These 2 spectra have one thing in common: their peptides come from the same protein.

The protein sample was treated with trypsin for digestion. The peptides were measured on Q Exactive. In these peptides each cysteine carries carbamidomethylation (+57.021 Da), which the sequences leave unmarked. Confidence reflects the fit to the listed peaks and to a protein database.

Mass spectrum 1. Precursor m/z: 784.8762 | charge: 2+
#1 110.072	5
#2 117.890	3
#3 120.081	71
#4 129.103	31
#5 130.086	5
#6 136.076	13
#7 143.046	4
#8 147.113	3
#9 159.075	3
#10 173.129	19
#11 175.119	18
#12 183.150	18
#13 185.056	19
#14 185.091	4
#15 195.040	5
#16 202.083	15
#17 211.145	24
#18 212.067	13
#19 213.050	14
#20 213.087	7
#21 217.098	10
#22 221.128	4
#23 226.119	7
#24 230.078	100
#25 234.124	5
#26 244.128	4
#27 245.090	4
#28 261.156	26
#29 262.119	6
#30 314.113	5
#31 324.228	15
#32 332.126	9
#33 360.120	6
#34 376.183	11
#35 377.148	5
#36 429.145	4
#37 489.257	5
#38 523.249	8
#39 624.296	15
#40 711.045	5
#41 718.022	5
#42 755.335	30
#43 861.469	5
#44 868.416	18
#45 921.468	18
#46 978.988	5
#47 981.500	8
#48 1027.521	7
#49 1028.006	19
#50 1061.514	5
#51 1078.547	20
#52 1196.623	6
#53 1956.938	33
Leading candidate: DNFNPLLMTFDNK [0.99]
Peak identities: 120.08: immonium F, 129.10: y1-18, 130.09: y1-17, 147.11: y1, 183.15: int. PL-28, 202.08: a2, 211.15: int. PL, 212.07: b2-18, 213.05: b2-17, 230.08: b2, 234.12: int. NF-28, 244.13: y2-17, 261.16: y2, 262.12: int. NF, 324.23: int. PLL, 360.12: b3-17, 376.18: y3, 377.15: b3, 523.25: y4, 624.30: y5, 755.34: y6, 868.42: y7, 981.50: y8, 1061.51: y9-17, 1078.55: y9

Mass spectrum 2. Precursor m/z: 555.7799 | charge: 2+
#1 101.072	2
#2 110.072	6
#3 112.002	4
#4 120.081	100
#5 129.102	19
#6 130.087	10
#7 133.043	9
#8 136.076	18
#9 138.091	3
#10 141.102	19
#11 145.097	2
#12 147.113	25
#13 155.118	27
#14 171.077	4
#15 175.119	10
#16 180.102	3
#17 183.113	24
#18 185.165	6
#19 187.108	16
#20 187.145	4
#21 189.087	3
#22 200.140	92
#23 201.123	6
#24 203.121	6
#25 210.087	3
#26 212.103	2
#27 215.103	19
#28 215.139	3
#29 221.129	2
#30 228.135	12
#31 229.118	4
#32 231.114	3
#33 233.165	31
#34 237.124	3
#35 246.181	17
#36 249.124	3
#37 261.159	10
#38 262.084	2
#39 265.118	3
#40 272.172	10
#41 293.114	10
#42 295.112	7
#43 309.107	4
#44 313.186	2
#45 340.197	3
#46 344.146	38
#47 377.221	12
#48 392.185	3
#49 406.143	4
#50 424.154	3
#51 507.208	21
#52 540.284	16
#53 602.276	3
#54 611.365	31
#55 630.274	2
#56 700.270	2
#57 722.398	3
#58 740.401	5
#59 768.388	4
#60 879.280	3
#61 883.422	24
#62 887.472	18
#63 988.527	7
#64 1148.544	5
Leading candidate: NIDVEYMVK [0.99]
Peak identities: 129.10: y1-18, 130.09: y1-17, 136.08: immonium Y, 147.11: y1, 200.14: a2, 228.14: b2, 246.18: y2, 344.15: int. DVE, 377.22: y3, 406.14: int. EYM-18, 424.15: int. EYM, 507.21: int. DVEY, 540.28: y4, 768.39: y6, 883.42: y7

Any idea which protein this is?
Peptidase S9 prolyl oligopeptidase active sitedomain-containing protein (TPE_2272, S6A4T1, Treponema pedis).

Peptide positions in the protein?
DNFNPLLMTFDNK (227-239), NIDVEYMVK (596-604).

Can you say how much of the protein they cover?
Sequence coverage is 3% (22 of 634 residues).